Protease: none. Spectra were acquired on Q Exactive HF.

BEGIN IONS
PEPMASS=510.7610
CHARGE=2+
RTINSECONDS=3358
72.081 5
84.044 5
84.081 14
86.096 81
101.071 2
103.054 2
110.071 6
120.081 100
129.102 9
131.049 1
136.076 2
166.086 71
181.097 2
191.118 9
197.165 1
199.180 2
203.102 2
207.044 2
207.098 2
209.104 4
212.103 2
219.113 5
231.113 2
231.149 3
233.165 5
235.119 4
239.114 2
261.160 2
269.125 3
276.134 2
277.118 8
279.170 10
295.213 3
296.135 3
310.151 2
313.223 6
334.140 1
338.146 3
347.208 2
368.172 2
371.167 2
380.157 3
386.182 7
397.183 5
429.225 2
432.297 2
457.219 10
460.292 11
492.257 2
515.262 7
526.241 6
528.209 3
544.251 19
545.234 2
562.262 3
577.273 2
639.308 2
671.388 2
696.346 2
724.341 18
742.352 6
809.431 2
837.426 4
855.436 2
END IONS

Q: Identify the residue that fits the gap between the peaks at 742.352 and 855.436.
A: The step is 113.084; leucine or isoleucine (L/I) has residue mass 113.084 and matches it.

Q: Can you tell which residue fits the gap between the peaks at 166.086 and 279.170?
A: Taking the difference yields 113.084, in agreement with leucine or isoleucine (L/I), residue mass 113.084.

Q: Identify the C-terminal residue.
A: F, that is, phenylalanine.

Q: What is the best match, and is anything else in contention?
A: FTHASPTLF
Est. probability: 99%

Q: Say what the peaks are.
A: 166.086 y1; 279.170 y2; 386.182 b3; 457.219 b4; 544.251 b5; 742.352 b7; 855.436 b8; 261.160 y2-H2O; 231.113 b2-H2O; 368.172 b3-H2O; 526.241 b5-H2O; 724.341 b7-H2O; 837.426 b8-H2O; 429.225 a4; 209.104 internal HA; 239.114 internal TH; 296.135 internal HAS; 310.151 internal THA; 397.183 internal THAS; 86.096 immonium L/I; 110.071 immonium H; 120.081 immonium F
Likely interfering peptide: KAIFPNGQF, 2+, precursor 511.28. Ions: 313.223 b3; 460.292 b4; 562.262 y5; 671.388 b6